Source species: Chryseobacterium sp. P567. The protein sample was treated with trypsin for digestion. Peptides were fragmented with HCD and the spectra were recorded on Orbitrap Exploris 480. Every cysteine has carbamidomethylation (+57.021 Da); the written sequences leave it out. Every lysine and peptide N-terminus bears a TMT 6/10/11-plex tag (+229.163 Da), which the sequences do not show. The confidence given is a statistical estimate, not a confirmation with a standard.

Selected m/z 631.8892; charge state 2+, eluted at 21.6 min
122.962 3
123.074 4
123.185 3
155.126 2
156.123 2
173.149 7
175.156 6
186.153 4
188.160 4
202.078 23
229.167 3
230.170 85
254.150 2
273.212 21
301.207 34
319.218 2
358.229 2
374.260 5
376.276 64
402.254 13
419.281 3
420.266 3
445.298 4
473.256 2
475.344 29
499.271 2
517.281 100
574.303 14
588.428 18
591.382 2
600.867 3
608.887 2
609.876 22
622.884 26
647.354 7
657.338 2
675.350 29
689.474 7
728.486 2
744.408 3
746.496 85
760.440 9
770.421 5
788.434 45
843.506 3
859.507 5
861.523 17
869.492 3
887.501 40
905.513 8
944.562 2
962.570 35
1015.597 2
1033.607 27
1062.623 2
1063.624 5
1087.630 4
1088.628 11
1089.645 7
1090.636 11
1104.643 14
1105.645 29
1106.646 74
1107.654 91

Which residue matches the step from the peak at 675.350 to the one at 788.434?
Delta = 113.084; match: leucine or isoleucine (L/I) (residue mass 113.084).

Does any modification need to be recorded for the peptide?
The answer is no.

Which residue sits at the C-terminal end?
Lysine, K.

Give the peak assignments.
376.28 (y1 +K), 475.34 (y2 +V), 588.43 (y3 +L), 689.47 (y4 +T), 746.50 (y5 +G), 861.52 (y6 +D), 962.57 (y7 +T), 301.21 (b1 +A), 402.25 (b2 +T), 517.28 (b3 +D), 574.30 (b4 +G), 675.35 (b5 +T), 788.43 (b6 +L), 887.50 (b7 +V), 728.49 (y5-H2O), 843.51 (y6-H2O), 944.56 (y7-H2O), 499.27 (b3-H2O), 657.34 (b5-H2O), 770.42 (b6-H2O), 869.49 (b7-H2O), 273.21 (a1), 374.26 (a2), 647.35 (a5), 760.44 (a6), 859.51 (a7), 622.88 (prec-H2O 2+), 230.17 (whole tag)

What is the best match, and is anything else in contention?
* ATDGTLVK: almost certain

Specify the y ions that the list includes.
y1, y2, y3, y4, y5, y6 and y7.

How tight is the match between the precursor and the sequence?
Using the theoretical m/z of 631.8896, one obtains an error of -0.7 ppm.